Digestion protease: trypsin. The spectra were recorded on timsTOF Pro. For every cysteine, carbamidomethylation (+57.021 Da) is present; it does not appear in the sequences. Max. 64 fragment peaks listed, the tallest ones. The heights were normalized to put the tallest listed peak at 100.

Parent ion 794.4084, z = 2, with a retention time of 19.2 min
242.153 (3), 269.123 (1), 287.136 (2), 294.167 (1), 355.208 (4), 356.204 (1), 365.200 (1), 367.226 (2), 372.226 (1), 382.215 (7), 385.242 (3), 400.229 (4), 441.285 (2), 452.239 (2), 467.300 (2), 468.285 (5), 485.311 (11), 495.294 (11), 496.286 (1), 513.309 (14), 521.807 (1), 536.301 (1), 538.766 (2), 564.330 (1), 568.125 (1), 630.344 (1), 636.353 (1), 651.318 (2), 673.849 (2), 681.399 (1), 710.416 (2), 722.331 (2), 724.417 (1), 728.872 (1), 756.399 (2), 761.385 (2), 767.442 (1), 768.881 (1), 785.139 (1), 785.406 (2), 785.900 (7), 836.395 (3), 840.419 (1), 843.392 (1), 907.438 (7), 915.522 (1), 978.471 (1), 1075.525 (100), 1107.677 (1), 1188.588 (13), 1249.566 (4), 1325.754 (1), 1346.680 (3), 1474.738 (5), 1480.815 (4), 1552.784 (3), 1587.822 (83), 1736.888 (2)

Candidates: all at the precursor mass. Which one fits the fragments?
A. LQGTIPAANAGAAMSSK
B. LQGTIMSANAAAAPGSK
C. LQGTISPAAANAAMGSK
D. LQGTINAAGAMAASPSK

A, LQGTIPAANAGAAMSSK. b and y ions that find a matching peak: 11 for A, 7 for B, 7 for C and 7 for D.

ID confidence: confident
Explained peaks: 242.153: b2, 287.136: int. QGT, 372.226: a4, 382.215: b4-H2O, 400.229: b4, 485.311: a5, 495.294: b5-H2O, 496.286: b5-NH3, 513.309: b5, 651.318: y7, 673.849: y15^2+, 681.399: b7, 728.872: y16-H2O^2+, 785.406: p-H2O^2+, 785.900: p-NH3^2+, 836.395: y9, 907.438: y10, 978.471: y11, 1075.525: y12, 1346.680: y15, 1474.738: y16, 1587.822: p